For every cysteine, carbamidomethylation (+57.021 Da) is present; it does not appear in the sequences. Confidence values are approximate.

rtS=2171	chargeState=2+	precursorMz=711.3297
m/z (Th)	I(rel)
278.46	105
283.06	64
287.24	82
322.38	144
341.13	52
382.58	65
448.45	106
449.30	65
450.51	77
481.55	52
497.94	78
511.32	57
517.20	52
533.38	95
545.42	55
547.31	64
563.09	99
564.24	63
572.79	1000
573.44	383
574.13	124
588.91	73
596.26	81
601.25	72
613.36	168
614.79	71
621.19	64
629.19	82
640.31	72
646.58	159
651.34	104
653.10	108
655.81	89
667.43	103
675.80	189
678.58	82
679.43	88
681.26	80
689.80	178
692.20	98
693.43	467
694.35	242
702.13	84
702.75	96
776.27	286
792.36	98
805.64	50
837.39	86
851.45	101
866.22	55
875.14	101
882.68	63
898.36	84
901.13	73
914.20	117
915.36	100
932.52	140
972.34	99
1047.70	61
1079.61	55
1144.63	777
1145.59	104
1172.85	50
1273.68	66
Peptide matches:
1. YNPDGVYYFQR: 0.99
Elemental formula: C67H88N16O19
Monoisotopic mass: 1420.6412 Da
Matched intensity: 38%
Backbone bonds with an ion: 7 of 10
Measured neutral mass: 1420.645 Da
Stretches of unproven order: Y1-N2, F9-R11
Ions assigned: 450.51 y3, 547.31 b5, 572.79 y9²⁺, 596.26 y4-NH3, 613.36 y4, 646.58 b6, 776.27 y5, 792.36 b7-NH3, 932.52 y7, 972.34 b8, 1047.70 y8, 1144.63 y9, 1145.59 y9 isotope

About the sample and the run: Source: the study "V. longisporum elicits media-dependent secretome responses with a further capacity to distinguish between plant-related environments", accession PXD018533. Sample from Verticillium longisporum. Sample conditions: strain: Vl43; material: culture supernatant (exoproteome); medium: simulated xylem medium; time: 4 days in test medium after 4 days pre-culture. The digest was prepared with trypsin. These are CID spectra acquired on LTQ Orbitrap Velos. Fragments were measured at unit resolution, so match them within 0.5 m/z.